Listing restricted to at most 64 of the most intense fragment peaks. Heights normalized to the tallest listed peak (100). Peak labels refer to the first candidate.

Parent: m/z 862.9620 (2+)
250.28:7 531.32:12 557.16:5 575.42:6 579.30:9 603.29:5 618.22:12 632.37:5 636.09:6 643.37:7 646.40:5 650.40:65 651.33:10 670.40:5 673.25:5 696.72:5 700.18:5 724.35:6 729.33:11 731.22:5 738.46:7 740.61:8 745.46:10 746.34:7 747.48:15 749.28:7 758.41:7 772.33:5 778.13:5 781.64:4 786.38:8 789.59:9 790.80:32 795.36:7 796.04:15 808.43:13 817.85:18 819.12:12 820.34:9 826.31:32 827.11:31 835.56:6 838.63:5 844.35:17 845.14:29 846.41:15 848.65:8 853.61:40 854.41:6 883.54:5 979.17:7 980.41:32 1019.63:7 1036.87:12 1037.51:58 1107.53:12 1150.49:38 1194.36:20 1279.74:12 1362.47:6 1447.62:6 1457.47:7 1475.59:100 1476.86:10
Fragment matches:
250.28 y2 +PK(+6)
531.32 y5 +PAL
618.22 y6 +S
883.54 y8 +HQ
980.41 y9 +P
1037.51 y10 +G
1150.49 y11 +L
1279.74 y12 +E
696.72 y13^2 +L
747.48 y14^2 +T
745.46 b7
979.17 b9 +PH
1107.53 b10 +Q
1194.36 b11 +S
1362.47 b13 +PA
1475.59 b14 +L
729.33 y7-NH3
1019.63 y10-H2O
557.16 b5-H2O
1457.47 b14-H2O
1447.62 a14
853.61 precursor-H2O^2
Likeliest peptide: AC(cam)TLELGPHQSPALPK(+6) (very high)
Elemental formula: C69[13C]6H123N21O23S | Precursor mass error: +4.2 ppm | Bonds covered: 12 of 15 | Protein: FERM, ARHGEF and pleckstrin domain-containing protein 1 (Farp1, F8VPU2) | Species: Mus musculus | Neutral mass: 1723.909 Da | Order not fixed by the main ion series: A1-C2, P12-A13, P15-K16

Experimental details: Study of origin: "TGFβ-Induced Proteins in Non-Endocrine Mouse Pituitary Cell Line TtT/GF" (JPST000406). The sample was obtained from Mus musculus. Conditions of this sample: strain: TtT/GF; material: cultured cells; silac mix: vehicle (light) and SB431542 TGFβ receptor I inhibitor (heavy); fraction: fraction 16. Enzyme: trypsin. The mass spectrometer was LTQ Orbitrap. Fragments were measured at unit resolution, so match them within 0.5 m/z.